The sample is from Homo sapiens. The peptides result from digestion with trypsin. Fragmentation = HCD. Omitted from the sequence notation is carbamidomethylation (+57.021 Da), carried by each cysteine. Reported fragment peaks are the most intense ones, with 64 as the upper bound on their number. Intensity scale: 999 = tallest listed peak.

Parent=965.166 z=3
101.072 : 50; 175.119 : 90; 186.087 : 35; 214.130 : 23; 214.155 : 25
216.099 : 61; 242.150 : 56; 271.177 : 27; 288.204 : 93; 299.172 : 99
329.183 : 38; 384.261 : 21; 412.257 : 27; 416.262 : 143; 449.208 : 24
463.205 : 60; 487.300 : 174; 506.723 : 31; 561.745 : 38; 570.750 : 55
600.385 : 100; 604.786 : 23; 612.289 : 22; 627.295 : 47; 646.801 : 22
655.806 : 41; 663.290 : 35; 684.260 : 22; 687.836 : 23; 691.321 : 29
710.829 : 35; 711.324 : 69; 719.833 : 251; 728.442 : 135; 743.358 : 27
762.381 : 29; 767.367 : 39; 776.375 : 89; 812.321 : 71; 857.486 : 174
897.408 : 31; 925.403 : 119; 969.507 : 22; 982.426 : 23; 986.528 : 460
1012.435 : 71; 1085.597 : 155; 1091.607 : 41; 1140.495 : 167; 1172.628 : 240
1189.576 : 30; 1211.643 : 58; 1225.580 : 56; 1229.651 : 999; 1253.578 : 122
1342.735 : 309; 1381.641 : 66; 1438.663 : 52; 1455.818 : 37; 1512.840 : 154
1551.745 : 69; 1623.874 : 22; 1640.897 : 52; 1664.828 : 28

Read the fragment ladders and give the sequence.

Precursor neutral mass is 2892.476 Da (m/z 965.166, charge state 3+).

y series, reading in from the C-terminus, initial value water plus a proton (19.018):
y1 175.119: +156.101 = R
y2 288.204: +113.085 = L/I
y3 416.262: +128.058 = Q
y4 487.300: +71.038 = A
y5 600.385: +113.085 = L/I
y6 728.442: +128.057 = Q
y7 857.486: +129.044 = E
y8 986.528: +129.042 = E
y9 1085.597: +99.069 = V
y10 1172.628: +87.031 = S
y11 1229.651: +57.023 = G
y12 1342.735: +113.084 = L/I
y13 1455.818: +113.083 = L/I
y14 1512.840: +57.022 = G
y15 1640.897: +128.057 = Q
Intact peptide (MH+) less the final y ion: 1252.59 = an open gap

b-ion ladder, read starting at the N-terminus, from a single proton (1.007):
b2 214.130: +213.123 = a gap, perhaps G + R, or N + V
b(n) 684.260: +470.130 = an open gap
b(n) 812.321: +128.061 = Q
b(n) 925.403: +113.082 = L/I
b(n) 1012.435: +87.032 = S
b(n) 1140.495: +128.060 = Q
b(n) 1253.578: +113.083 = L/I
b(n) 1381.641: +128.063 = Q
b(n) 1438.663: +57.022 = G
b(n) 1551.745: +113.082 = L/I
b(n) 1664.828: +113.083 = L/I

These singly charged ions give only part of the sequence: [213.123 Da][470.130 Da]QLSQLQGLLGSVEEQLAQLR. L = Leu or Ile.

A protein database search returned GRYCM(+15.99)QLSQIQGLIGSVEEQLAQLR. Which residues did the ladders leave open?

213.123 Da is GR, whose residues add up to 213.123.
470.130 Da is YC(+57.02)M(+15.99), whose residues add up to 470.129.
Its calculated mass is 2892.459 Da, and the precursor gives 2892.476.

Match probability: 99%
Explained peaks:
| m/z | ion |
|---|---|
| 175.119 | y1 |
| 288.204 | y2 |
| 416.262 | y3 |
| 487.300 | y4 |
| 600.385 | y5 |
| 728.442 | y6 |
| 857.486 | y7 |
| 986.528 | y8 |
| 1085.597 | y9 |
| 1172.628 | y10 |
| 1229.651 | y11 |
| 1342.735 | y12 |
| 1455.818 | y13 |
| 1512.840 | y14 |
| 1640.897 | y15 |
| 214.130 | b2 |
| 684.260 | b5 |
| 812.321 | b6 |
| 925.403 | b7 |
| 463.205 | b7^2 |
| 1012.435 | b8 |
| 506.723 | b8^2 |
| 1140.495 | b9 |
| 570.750 | b9^2 |
| 1253.578 | b10 |
| 627.295 | b10^2 |
| 1381.641 | b11 |
| 691.321 | b11^2 |
| 1438.663 | b12 |
| 719.833 | b12^2 |
| 1551.745 | b13 |
| 776.375 | b13^2 |
| 1664.828 | b14 |
| 271.177 | y2-NH3 |
| 969.507 | y8-NH3 |
| 1211.643 | y11-H2O |
| 1623.874 | y15-NH3 |
| 561.745 | b9-H2O^2 |
| 1189.576 | b10-CH4SO |
| 710.829 | b12-H2O^2 |
| 711.324 | b12-NH3^2 |
| 767.367 | b13-H2O^2 |
| 897.408 | a7 |
| 1225.580 | a10 |
| 186.087 | int QG |
| 214.155 | int QL-CO |
| 216.099 | int SQ |
| 242.150 | int QL |
| 299.172 | int IQG |
| 329.183 | int QLS |
| 412.257 | int IQGL |
| 101.072 | imm Q |